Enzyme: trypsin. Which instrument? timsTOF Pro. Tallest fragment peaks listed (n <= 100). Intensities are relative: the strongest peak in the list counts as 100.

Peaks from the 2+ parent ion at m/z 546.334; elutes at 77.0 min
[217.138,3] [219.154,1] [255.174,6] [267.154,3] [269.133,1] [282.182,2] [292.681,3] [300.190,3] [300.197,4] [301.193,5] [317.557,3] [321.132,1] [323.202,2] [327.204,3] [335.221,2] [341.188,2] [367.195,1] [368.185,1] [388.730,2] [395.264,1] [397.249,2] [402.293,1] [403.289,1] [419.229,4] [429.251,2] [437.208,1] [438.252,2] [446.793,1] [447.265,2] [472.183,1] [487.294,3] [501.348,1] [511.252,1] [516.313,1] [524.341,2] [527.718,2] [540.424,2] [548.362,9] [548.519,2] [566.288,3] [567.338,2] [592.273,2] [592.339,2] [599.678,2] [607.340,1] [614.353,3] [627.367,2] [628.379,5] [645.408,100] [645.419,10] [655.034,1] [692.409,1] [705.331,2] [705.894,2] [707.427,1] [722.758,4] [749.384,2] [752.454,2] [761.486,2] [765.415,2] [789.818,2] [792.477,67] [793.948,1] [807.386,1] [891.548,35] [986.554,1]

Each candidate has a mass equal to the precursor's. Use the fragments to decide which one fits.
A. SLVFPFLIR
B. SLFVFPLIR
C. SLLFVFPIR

A = SLVFPFLIR.

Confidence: near certain
Identified fragments: b3-H2O = 282.182, b3 = 300.190, y5++ = 323.202, b4-H2O = 429.251, b4 = 447.265, y4 = 548.362, y5-NH3 = 628.379, y5 = 645.408, y6 = 792.477, y7 = 891.548